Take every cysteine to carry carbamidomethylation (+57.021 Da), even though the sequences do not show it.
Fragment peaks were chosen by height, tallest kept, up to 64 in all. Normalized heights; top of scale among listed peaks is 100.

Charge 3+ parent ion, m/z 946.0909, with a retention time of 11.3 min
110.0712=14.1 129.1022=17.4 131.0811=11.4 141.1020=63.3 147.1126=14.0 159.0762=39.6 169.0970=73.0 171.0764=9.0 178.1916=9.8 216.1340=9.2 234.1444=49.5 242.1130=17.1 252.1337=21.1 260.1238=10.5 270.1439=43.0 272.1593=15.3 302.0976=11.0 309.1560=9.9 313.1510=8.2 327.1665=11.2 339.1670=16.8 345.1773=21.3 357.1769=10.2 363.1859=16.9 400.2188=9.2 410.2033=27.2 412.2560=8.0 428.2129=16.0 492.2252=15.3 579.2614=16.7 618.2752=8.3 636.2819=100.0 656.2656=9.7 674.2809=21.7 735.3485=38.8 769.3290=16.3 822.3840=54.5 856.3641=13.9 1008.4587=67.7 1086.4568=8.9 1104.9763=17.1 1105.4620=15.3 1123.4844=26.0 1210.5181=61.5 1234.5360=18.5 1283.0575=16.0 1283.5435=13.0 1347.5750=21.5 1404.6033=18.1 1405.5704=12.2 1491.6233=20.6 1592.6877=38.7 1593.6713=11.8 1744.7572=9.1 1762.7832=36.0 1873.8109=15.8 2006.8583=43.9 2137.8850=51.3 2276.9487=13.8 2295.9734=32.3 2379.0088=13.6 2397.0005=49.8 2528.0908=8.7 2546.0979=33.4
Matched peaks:
147.1126 y1+ +K
234.1444 y2+ +S
363.1859 y3+ +E
492.2252 y4+ +E
579.2614 y5+ +S
636.2819 y6+ +G
735.3485 y7+ +V
822.3840 y8+ +S
1008.4587 y9+ +W
1123.4844 y10+ +D
1210.5181 y11+ +S
1347.5750 y12+ +H
674.2809 y12++
1404.6033 y13+ +G
1491.6233 y14+ +S
1592.6877 y15+ +T
1762.7832 y17+ +GL
2006.8583 y19+ +DE
2137.8850 y20+ +M
1104.9763 y21++ +A
2295.9734 y22+ +S
2397.0005 y23+ +T
1234.5360 y24++ +A
1283.0575 y25++ +P
159.0762 b2+ +TG
272.1593 b3+ +L
129.1022 y1-H2O+
216.1340 y2-H2O+
345.1773 y3-H2O+
618.2752 y6-H2O+
1105.4620 y10-H2O+
1744.7572 y17-H2O+
1873.8109 y18-H2O+
2379.0088 y23-H2O+
131.0811 a2+
141.1020 int. PA-CO
169.0970 int. PA
242.1130 int. ATS-H2O
252.1337 int. PAT-H2O
260.1238 int. ATS
270.1439 int. PAT
302.0976 int. DEG
357.1769 int. PATS
428.2129 int. PATSA
110.0712 imm H
Best hit: TGLPATSAMDEGLTSGHSDWSVGSEESK
Assignment confidence: firm, 99%
Error: +0.1 ppm
Explained intensity: 84%
Cleavages seen: 24 of 27
Neutral mass: 2835.251 Da
Order not shown by the fragments: T1-G2, D10-E11, G12-L13

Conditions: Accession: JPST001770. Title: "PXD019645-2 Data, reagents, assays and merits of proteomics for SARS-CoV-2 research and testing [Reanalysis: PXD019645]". Digestion enzyme: trypsin. MS/MS acquired on Orbitrap Fusion Lumos.